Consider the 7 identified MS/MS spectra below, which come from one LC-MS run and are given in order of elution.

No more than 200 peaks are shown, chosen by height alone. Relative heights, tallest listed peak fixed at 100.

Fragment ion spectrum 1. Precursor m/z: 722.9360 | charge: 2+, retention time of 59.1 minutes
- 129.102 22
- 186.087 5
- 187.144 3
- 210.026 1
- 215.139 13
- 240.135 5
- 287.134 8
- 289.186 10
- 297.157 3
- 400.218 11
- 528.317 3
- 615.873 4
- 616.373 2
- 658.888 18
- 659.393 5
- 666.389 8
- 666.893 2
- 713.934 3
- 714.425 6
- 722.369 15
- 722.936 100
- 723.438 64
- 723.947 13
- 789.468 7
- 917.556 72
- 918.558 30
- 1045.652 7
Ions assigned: 129.102 = y1-H2O+; 186.087 = GQ internal; 187.144 = a2+; 215.139 = b2+; 287.134 = TGQ internal; 400.218 = b4+; 528.317 = b5+; 615.873 = y11++; 616.373 = y11++ M+1; 666.389 = y12++; 666.893 = y12++ M+1; 713.934 = prec-H2O++; 714.425 = prec-NH3++; 722.936 = prec++; 723.438 = prec++ M+1; 917.556 = y8+; 918.558 = y8+ M+1; 1045.652 = y9+
Likeliest peptide: ITGQKPVVTFARK
Probability correct: 0.90
Lower-ranked matches: none
Modified residues: none | Bond coverage: 4 of 12 | Organism: Pseudomonas putida | Precursor neutral mass: 1443.857 Da

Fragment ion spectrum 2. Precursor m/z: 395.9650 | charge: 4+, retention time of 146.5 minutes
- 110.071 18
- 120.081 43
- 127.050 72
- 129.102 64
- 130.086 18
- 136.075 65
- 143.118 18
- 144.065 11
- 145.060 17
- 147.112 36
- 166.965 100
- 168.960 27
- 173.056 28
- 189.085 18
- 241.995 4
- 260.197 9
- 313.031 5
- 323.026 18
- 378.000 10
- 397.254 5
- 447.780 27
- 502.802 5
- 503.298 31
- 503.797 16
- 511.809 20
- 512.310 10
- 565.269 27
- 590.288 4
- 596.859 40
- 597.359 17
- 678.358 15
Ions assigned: 110.071 = immonium H; 129.102 = y1-H2O+; 130.086 = y1-NH3+; 145.060 = a2+; 147.112 = y1+; 173.056 = b2+; 260.197 = y2+; 447.780 = y7++; 502.802 = y8-H2O++; 503.298 = y8-NH3++; 503.797 = y8-NH3++ M+1; 511.809 = y8++; 512.310 = y8++ M+1; 596.859 = y10++; 597.359 = y10++ M+1
Likeliest peptide: GDDTGLQLLRDHLK
Probability correct: 0.90
Lower-ranked matches: none
Modified residues: none | Bond coverage: 6 of 13 | Organism: Pseudomonas putida | Precursor neutral mass: 1579.831 Da

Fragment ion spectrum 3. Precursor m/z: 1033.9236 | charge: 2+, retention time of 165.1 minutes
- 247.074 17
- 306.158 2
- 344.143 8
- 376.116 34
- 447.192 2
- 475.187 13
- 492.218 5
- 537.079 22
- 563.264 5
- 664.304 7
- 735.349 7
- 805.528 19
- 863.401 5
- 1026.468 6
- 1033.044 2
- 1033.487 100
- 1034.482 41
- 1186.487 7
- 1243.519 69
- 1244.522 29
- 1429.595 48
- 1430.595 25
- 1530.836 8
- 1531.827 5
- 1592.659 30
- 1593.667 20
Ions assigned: 247.074 = b2+; 306.158 = y2+; 344.143 = DEV internal; 376.116 = b3+; 447.192 = a4+; 475.187 = b4+; 492.218 = y4+; 563.264 = y5+; 664.304 = y6+; 735.349 = y7+; 863.401 = y8+; 1026.468 = y9+; 1186.487 = y10+; 1243.519 = y11+; 1244.522 = y11+ M+1; 1429.595 = y12+; 1430.595 = y12+ M+1; 1592.659 = y13+; 1593.667 = y13+ M+1
Likeliest peptide: MDEVYWGC[+57.0215]YQATAGEMR
Probability correct: 0.99
Lower-ranked matches: none
Modified residues: carbamidomethylation on C8 | Bond coverage: 13 of 16 | Organism: Pseudomonas putida | Precursor neutral mass: 2065.833 Da

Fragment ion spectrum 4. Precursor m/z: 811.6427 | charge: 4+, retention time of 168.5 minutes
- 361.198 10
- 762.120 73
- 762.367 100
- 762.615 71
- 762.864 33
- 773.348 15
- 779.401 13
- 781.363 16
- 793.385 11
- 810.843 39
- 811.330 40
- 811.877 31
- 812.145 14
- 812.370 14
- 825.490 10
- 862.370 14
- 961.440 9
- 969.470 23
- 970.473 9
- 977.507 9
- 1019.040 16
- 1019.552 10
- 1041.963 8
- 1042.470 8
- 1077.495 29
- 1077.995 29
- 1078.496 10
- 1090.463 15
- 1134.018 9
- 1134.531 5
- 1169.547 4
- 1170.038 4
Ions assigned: 361.198 = y2+; 762.120 = y28++++; 762.367 = y28++++ M+1; 762.615 = y28++++ M+2; 762.864 = y28++++ M+3; 781.363 = y14++; 793.385 = b8+; 862.370 = y6+; 961.440 = y7+; 977.507 = b10+; 1041.963 = y18++; 1042.470 = y18++ M+1; 1077.495 = y19++; 1077.995 = y19++ M+1; 1078.496 = y19++ M+2; 1090.463 = y8+; 1134.018 = y20++; 1169.547 = y21++
Likeliest peptide: TPHGTDALLAIADDYKGGGATKEVENEEWR
Probability correct: 0.90
Lower-ranked matches: none
Modified residues: none | Bond coverage: 11 of 29 | Organism: Pseudomonas putida | Precursor neutral mass: 3242.542 Da

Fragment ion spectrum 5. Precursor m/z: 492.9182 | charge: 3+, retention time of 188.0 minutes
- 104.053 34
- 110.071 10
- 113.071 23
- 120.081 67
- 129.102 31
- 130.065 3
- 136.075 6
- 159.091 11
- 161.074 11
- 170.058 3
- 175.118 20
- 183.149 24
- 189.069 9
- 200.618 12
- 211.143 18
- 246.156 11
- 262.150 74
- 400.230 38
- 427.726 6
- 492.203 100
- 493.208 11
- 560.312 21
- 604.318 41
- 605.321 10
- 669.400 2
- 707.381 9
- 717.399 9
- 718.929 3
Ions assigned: 104.053 = immonium M; 120.081 = immonium F; 159.091 = immonium W; 161.074 = a2+; 175.118 = y1+; 189.069 = b2+; 200.618 = y4++; 246.156 = y2+; 400.230 = y4+; 604.318 = y6+; 605.321 = y6+ M+1; 717.399 = y7+
Likeliest peptide: GMVGWTQIGFPGAR
Probability correct: 0.90
Lower-ranked matches: none
Modified residues: none | Bond coverage: 6 of 13 | Organism: Pseudomonas putida | Precursor neutral mass: 1475.733 Da

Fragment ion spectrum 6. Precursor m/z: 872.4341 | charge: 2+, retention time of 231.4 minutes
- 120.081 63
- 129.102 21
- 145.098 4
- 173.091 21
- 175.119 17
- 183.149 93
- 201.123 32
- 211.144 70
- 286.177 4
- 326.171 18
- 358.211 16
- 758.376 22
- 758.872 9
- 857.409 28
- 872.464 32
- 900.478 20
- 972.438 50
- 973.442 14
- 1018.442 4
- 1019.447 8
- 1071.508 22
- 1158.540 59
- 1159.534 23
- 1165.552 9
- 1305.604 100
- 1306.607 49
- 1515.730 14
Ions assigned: 120.081 = immonium F; 175.119 = y1+; 183.149 = IP-CO internal; 201.123 = a2+; 211.144 = IP internal; 326.171 = b3+; 358.211 = PIF internal; 758.376 = y13++; 758.872 = y13++ M+1; 857.409 = y7+; 972.438 = y8+; 973.442 = y8+ M+1; 1071.508 = y9+; 1158.540 = y10+; 1159.534 = y10+ M+1; 1305.604 = y11+; 1306.607 = y11+ M+1; 1515.730 = y13+
Likeliest peptide: DIPIFSVDSGLYFDR
Probability correct: 0.99
Lower-ranked matches: none
Modified residues: none | Bond coverage: 8 of 14 | Organism: Pseudomonas putida | Precursor neutral mass: 1742.854 Da

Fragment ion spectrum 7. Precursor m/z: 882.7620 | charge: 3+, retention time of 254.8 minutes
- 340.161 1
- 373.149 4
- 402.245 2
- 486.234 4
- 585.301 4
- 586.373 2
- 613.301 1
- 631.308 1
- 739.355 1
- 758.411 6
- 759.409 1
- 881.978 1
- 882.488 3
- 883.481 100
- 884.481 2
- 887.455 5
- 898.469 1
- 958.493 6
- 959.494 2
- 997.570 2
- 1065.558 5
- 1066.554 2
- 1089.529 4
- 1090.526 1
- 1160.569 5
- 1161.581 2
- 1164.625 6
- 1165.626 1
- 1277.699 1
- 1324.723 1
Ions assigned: 373.149 = b3+; 402.245 = y3+; 486.234 = b4+; 585.301 = b5+; 758.411 = y7+; 759.409 = y7+ M+1; 887.455 = y8+; 958.493 = y9+; 959.494 = y9+ M+1; 1089.529 = y10+; 1090.526 = y10+ M+1; 1160.569 = y11+; 1161.581 = y11+ M+1
Likeliest peptide: ADWLVLDGQDPYIAMAEGDAILNR
Probability correct: 0.90
Lower-ranked matches: none
Modified residues: none | Bond coverage: 9 of 23 | Organism: Pseudomonas putida | Precursor neutral mass: 2645.264 Da

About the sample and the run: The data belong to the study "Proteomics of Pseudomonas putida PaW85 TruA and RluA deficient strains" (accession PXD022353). organism=Pseudomonas putida KT2440. Cells grown in M9 glucose + casamino acids to mid-log (OD580 ~1.0); whole-cell proteome trypsin digested; label-free LC-MS/MS on Agilent 1200 nanoLC with LTQ Orbitrap XL; MaxQuant/Perseus quantification. Recorded for this sample: strain: PaW85 (KT2440 isogenic); material: whole cells; genotype: wild type; medium: M9 glucose + casamino acids; time: mid-log phase. The digest was prepared with trypsin. Note that the instrument was LTQ Orbitrap XL.